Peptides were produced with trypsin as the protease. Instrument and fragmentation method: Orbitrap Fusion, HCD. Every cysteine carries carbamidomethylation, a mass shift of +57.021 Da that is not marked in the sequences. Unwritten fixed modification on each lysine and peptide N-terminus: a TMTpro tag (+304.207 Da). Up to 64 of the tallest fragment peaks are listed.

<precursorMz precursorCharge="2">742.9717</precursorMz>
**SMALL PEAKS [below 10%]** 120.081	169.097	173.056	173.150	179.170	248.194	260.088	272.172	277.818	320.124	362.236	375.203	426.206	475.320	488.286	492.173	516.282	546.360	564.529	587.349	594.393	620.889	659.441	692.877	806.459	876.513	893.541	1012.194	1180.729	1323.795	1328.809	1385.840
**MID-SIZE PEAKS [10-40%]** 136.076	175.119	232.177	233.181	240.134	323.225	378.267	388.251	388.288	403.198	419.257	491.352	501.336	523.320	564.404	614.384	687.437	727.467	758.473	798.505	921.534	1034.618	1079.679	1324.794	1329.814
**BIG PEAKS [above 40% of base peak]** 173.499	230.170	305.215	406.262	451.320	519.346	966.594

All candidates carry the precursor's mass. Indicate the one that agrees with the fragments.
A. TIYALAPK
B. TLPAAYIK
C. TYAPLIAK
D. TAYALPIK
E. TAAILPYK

B: TLPAAYIK.

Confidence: 99%
Marked peaks: 136.076 (immonium Y), 169.097 (int. PA), 240.134 (int. PAA), 305.215 (intact tag), 378.267 (a(1)), 403.198 (int. PAAY), 406.262 (b(1)), 451.320 (y(1)), 491.352 (a(2)), 501.336 (b(2)-H2O), 516.282 (int. PAAYI), 519.346 (b(2)), 564.404 (y(2)), 659.441 (a(4)), 687.437 (b(4)), 727.467 (y(3)), 758.473 (b(5)), 798.505 (y(4)), 893.541 (a(6)), 921.534 (b(6)), 966.594 (y(6)), 1034.618 (b(7)), 1079.679 (y(7))